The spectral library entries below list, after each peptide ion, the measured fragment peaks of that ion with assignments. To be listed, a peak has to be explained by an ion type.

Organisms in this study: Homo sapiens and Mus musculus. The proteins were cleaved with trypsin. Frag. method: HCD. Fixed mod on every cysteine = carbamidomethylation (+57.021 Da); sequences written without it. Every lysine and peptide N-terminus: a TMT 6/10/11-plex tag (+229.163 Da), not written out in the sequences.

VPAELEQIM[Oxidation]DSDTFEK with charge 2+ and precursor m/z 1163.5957
1. (141.102,20) [int. PA-CO]
2. (169.097,57) [int. PA]
3. (230.170,1000) [whole tag]
4. (243.132,28) [int. EL]
5. (298.139,141) [int. PAE]
6. (301.244,510) [a1]
7. (329.239,572) [b1]
8. (376.275,240) [y1]
9. (411.224,50) [int. PAEL]
10. (426.287,26) [b2]
11. (497.329,31) [b3]
12. (505.319,142) [y2]
13. (540.270,63) [int. PAELE]
14. (598.376,34) [a4]
15. (626.373,153) [b4]
16. (652.387,77) [y3]
17. (668.328,67) [int. PAELEQ]
18. (739.453,53) [b5]
19. (753.434,169) [y4]
20. (868.488,117) [b6]
21. (955.489,139) [y6]
22. (996.557,63) [b7]
23. (1070.518,84) [y7]
24. (1109.645,38) [b8]
25. (1153.556,146) [y8-CH4SO]
26. (1933.962,33) [y15-CH4SO]
Certainty: 99%

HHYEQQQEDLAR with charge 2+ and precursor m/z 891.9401
1. (110.070,146) [immonium H]
2. (136.074,53) [immonium Y]
3. (158.092,83) [y1-NH3]
4. (175.118,300) [y1]
5. (230.169,1000) [whole tag]
6. (257.124,69) [int. QQ]
7. (273.133,108) [int. HY-CO]
8. (301.128,140) [int. HY]
9. (339.233,381) [a1]
10. (359.239,629) [y3]
11. (367.228,798) [b1]
12. (474.265,165) [y4]
13. (476.290,183) [a2]
14. (504.287,420) [b2]
15. (526.755,145) [b6++]
16. (582.269,67) [b7-NH3++]
17. (590.783,73) [b7++]
18. (639.358,64) [a3]
19. (667.350,183) [b3]
20. (708.820,118) [y11++]
21. (712.817,194) [b9++]
22. (796.388,168) [b4]
23. (859.425,80) [y7]
24. (924.445,93) [b5]
25. (970.446,65) [y8-NH3]
26. (987.477,244) [y8]
27. (1052.510,75) [b6]
28. (1116.518,272) [y9]
29. (1279.588,550) [y10]
30. (1416.639,716) [y11]
31. (1424.625,149) [b9]
Certainty: 99%

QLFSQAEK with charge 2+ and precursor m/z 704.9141
1. (120.080,18) [immonium F]
2. (230.170,1000) [whole tag]
3. (330.233,259) [a1]
4. (358.229,621) [b1]
5. (376.275,312) [y1]
6. (443.318,85) [a2]
7. (471.312,306) [b2]
8. (487.309,17) [y2-H2O]
9. (505.319,138) [y2]
10. (576.356,169) [y3]
11. (590.386,62) [a3]
12. (618.381,185) [b3]
13. (686.401,15) [y4-H2O]
14. (695.907,27) [prec-H2O++]
15. (696.400,67) [prec-NH3++]
16. (791.446,193) [y5]
17. (805.474,45) [a5]
18. (815.462,27) [b5-H2O]
19. (833.471,118) [b5]
20. (876.511,20) [a6]
21. (904.507,80) [b6]
22. (938.513,143) [y6]
23. (1005.556,17) [a7]
24. (1033.550,69) [b7]
25. (1051.591,144) [y7]
Certainty: 99%